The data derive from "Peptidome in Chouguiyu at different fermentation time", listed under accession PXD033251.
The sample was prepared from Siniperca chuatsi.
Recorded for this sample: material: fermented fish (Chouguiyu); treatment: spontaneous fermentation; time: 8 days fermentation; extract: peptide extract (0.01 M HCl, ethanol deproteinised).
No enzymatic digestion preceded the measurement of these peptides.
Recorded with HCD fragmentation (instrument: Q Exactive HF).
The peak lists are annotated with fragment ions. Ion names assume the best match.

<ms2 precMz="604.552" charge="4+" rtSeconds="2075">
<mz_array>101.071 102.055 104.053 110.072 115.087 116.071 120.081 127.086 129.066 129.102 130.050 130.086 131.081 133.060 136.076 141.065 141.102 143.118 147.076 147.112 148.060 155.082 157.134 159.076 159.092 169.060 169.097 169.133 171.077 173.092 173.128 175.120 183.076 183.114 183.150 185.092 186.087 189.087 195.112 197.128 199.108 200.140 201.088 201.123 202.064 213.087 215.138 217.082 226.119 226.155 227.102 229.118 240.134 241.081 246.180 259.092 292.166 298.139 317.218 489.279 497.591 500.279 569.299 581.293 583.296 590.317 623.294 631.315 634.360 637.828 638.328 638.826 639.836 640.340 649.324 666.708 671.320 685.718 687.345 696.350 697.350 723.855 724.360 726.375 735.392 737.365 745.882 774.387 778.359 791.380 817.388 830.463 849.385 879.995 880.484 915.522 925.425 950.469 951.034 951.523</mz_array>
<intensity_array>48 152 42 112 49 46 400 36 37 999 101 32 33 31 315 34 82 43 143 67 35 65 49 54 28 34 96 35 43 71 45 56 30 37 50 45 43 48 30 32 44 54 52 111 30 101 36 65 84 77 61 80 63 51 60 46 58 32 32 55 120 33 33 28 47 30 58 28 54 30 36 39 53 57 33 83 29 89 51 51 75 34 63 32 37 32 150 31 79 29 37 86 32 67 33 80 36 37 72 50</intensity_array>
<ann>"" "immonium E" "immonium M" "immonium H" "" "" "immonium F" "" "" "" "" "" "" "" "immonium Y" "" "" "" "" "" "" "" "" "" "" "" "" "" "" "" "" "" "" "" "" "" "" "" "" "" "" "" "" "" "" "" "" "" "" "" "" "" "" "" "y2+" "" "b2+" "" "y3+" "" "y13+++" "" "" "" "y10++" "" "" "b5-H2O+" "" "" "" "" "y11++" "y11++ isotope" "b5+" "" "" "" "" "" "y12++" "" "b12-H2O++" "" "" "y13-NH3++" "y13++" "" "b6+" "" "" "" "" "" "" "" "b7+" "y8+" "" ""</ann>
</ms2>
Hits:
1. YKVEEEFPDLSKHNNHMAKV	0.99
PTMs: none
Share of listed intensity explained: 28%
Protein: creatine kinase (C7ASM1)
Residues: 14-33